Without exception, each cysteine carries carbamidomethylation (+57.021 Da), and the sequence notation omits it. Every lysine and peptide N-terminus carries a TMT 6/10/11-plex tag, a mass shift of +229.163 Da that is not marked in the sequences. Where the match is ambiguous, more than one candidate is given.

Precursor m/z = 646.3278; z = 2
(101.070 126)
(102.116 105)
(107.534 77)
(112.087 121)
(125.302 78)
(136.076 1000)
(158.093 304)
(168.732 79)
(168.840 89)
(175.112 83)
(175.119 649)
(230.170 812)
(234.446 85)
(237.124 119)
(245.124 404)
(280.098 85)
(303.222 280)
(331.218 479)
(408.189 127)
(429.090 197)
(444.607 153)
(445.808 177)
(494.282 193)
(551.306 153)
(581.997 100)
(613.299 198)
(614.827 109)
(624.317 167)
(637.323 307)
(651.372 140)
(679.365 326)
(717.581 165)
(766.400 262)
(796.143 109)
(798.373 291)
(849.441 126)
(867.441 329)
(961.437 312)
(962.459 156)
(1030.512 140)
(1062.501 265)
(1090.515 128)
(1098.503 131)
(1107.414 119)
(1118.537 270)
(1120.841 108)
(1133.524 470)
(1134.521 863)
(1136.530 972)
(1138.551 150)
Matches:
- TYGQSTYSR | 0.99
PTMs: only the fixed ones; Monoisotopic mass: 1290.6407 Da; Error: +0.3 ppm; Intensity explained: 55%; Protein match: 26S proteasome regulatory subunit 7 (Psmc2, Q63347); Position in protein: 35-43; Order not shown by the fragments: none
Peak assignments:
101.070  immonium Q
112.087  immonium R-NH3
136.076  immonium Y
158.093  y1-NH3
175.119  y1
230.170  whole tag
245.124  y2-NH3
303.222  a1
331.218  b1
408.189  y3-NH3
494.282  b2
551.306  b3
613.299  y5
637.323  parent-H2O++
679.365  b4
766.400  b5
798.373  y7
849.441  b6-H2O
867.441  b6
961.437  y8
1030.512  b7

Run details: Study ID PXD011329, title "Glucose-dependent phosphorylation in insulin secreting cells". Sample from Rattus norvegicus. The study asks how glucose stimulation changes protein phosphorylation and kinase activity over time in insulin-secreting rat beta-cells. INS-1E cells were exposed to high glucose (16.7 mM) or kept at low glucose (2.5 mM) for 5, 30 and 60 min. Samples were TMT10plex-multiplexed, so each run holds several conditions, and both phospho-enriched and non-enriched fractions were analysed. Conditions of this sample: strain: INS-1E; material: cell lysate; medium: Krebs-Ringer bicarbonate HEPES buffer; multiplexed conditions: high glucose 16.7 mM and low glucose 2.5 mM at 5, 30 and 60 min. The sample was digested using trypsin. The instrument in this experiment was LTQ Orbitrap Elite.